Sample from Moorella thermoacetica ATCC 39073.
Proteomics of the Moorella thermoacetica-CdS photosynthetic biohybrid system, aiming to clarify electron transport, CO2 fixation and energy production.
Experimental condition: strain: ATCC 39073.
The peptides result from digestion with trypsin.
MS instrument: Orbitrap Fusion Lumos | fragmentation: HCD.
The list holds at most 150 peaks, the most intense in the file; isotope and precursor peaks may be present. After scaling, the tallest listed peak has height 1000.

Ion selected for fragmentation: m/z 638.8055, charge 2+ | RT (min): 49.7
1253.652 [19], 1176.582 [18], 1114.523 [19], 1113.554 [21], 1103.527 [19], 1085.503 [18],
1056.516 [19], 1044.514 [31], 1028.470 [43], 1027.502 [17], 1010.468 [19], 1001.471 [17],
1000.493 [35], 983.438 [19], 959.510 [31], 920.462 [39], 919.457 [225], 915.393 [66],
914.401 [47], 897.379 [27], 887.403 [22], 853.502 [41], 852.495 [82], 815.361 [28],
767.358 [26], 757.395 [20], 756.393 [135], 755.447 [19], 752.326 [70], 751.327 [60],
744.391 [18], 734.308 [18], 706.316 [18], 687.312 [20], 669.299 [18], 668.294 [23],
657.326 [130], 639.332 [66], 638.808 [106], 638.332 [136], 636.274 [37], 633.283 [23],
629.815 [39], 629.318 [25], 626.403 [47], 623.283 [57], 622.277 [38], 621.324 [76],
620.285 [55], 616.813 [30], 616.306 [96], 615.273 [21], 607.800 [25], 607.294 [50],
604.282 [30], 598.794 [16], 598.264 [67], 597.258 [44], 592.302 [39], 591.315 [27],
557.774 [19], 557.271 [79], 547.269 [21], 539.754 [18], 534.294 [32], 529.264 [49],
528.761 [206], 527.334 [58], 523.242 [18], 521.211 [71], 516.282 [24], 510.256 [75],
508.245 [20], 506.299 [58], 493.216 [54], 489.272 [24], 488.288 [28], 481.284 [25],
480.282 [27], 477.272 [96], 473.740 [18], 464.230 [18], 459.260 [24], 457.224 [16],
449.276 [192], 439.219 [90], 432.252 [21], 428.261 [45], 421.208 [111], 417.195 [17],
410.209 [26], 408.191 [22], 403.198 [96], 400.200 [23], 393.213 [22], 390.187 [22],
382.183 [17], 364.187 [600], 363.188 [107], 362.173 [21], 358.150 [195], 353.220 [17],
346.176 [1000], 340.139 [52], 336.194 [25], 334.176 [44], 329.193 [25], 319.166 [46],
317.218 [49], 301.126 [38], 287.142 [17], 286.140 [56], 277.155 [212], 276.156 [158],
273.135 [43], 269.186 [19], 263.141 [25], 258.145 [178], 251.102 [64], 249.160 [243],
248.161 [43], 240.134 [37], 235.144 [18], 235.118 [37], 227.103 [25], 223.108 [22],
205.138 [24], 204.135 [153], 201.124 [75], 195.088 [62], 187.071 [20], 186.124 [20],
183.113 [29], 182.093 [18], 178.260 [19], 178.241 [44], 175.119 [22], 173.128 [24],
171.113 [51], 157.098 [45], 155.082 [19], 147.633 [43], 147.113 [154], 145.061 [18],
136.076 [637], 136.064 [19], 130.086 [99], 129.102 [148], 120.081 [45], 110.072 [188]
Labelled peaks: immonium Y = 136.076, y7 = 919.457, y8(2+) = 528.761, b3 = 358.150, immonium H = 110.072, y2-H2O = 258.145, y2 = 276.156, y1 = 147.113, y1-H2O = 129.102, y6 = 756.393, y5 = 657.326, y3 = 363.188, prec(2+) = 638.808, y1-NH3 = 130.086, y9(2+) = 557.271, y4 = 510.256, b4 = 521.211, b5 = 620.285, b3-H2O = 340.139, y8(2+) isotope = 529.264, immonium F = 120.081, y7 isotope = 920.462, b6 = 767.358, internal-YVF = 410.209, internal-HYV = 400.200, internal-HYVF = 547.269, y6 isotope = 757.395, y9(2+) isotope = 557.774, y8 = 1056.516, b8-H2O = 983.438
Assignment: YGHYVFFSEK
Probability: 99%
Error: +3.1 ppm
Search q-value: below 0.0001
Neutral mass: 1275.596 Da
Further peaks fit a co-eluting peptide: QAILPHTGAGDPEVVVGPR/3 at m/z 638.35, with y1 = 175.119, y3 = 329.193, y4 = 428.261, y5 = 527.334, y6 = 626.403, y7 = 755.447, y8 = 852.495, y13 = 1253.652